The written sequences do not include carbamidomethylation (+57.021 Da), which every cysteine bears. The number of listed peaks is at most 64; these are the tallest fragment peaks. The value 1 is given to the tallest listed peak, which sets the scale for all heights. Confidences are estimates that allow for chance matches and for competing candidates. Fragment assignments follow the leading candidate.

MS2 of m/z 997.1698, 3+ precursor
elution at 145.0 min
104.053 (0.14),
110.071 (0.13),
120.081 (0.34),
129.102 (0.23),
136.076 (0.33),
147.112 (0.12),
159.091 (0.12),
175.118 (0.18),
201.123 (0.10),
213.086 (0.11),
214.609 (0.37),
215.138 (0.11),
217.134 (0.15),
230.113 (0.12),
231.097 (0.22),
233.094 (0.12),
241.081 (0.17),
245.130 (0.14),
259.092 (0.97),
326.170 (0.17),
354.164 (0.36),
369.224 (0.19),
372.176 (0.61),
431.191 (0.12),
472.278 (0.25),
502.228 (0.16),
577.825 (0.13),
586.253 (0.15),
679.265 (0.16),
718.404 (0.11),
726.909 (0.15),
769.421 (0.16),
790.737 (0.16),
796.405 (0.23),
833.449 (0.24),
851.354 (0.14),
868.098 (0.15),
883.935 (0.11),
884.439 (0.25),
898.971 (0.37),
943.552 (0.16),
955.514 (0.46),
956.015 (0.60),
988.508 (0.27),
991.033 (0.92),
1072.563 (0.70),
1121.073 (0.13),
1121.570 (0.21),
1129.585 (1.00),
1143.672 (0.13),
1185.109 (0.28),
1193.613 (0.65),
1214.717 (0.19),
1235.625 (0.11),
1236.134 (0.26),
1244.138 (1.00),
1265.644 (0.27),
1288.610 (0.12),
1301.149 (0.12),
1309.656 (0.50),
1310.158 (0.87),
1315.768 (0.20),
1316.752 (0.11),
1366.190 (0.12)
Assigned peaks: 175.12 = y1 +R; 369.22 = y3 +PP; 577.83 = y10²⁺; 769.42 = y13²⁺ +HFV; 833.45 = y14²⁺ +Q; 898.97 = y15²⁺ +M; 955.51 = y16²⁺ +L; 991.03 = y17²⁺ +A; 1072.56 = y18²⁺ +Y; 1129.59 = y19²⁺ +N; 1193.61 = y20²⁺ +Q; 1244.14 = y21²⁺ +T; 1309.66 = y22²⁺ +M; 1366.19 = y23²⁺ +I; 259.09 = b2 +EE; 372.18 = b3 +I; 1121.07 = y19-NH3²⁺; 1185.11 = y20-NH3²⁺; 1235.63 = y21-NH3²⁺; 1301.15 = y22-NH3²⁺; 241.08 = b2-H2O; 354.16 = b3-H2O; 586.25 = b5-H2O; 231.10 = a2; 201.12 = int(VT); 217.13 = int(IM-CO); 230.11 = int(TQ); 233.09 = int(MT); 245.13 = int(IM); 104.05 = imm. M; 110.07 = imm. H; 120.08 = imm. F; 136.08 = imm. Y; 956.02 = y16²⁺ isotope; 1121.57 = y19-NH3²⁺ isotope; 1236.13 = y21-NH3²⁺ isotope; 1310.16 = y22²⁺ isotope
Peptide call: EEIMTQNYALMQHFVLVTQGMRPPR
Match confidence: 99%
Other contenders: none
PTMs: none; Intensity explained: 74%; Backbone bonds with an ion: 14 of 24; Order not shown by the fragments: H13-V15, L16-R22

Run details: Conditions of this sample: organism: microbial mat metagenome (Epsilon- and Gammaproteobacteria); material: filamentous microbial biofilm; setting: shallow-water marine gas vent, about 3 m depth; extract: total protein, Laemmli buffer and urea, in-gel trypsin digest; method: label-free nanoLC-MS/MS, C18, Q Exactive HF, data-dependent acquisition. Proteins were digested with trypsin.